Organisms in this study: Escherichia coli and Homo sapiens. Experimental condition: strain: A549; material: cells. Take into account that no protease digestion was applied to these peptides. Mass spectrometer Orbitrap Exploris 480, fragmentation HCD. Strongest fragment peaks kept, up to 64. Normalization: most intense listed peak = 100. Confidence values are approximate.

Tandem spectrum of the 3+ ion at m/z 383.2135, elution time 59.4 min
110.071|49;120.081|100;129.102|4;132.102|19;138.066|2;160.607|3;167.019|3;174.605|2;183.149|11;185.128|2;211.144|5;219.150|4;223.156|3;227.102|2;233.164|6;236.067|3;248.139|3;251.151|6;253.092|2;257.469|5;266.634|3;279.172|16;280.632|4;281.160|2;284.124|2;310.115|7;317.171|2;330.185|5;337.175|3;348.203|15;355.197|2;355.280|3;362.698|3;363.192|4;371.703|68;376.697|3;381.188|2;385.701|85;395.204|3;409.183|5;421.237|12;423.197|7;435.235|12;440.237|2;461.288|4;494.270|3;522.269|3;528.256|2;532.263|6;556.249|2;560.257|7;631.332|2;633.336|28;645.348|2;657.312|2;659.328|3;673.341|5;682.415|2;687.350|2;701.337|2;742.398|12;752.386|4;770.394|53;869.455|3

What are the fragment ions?
y1 = 132.102, y2 = 279.172, y6 = 687.350, b2 = 211.144, b3 = 348.203, b3^2+ = 174.605, b4 = 461.288, b6 = 633.336, b6^2+ = 317.171, b7 = 770.394, b7^2+ = 385.701, b8 = 869.455, b8^2+ = 435.235, b7-H2O = 752.386, b7-H2O^2+ = 376.697, a2 = 183.149, a7 = 742.398, internal LH-CO = 223.156, internal LH = 251.151, internal DH = 253.092, internal GDH = 310.115, internal GDHV = 409.183, internal HIGD = 423.197, immonium H = 110.071, immonium F = 120.081

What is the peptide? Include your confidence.
PLHIGDHVFI
How sure: 99%

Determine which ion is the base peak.
The ion observed at m/z 120.081 is immonium F. It represents the immonium ion of phenylalanine.

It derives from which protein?
Dynactin subunit 5 (DCTN5, Q9BTE1, Homo sapiens), residues 84 to 93.

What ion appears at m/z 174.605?
m/z 174.605 is labelled b3^2+, which refers to the first 3 residues (PLH), charge 2+.

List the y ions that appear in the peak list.
y1, y2 and y6.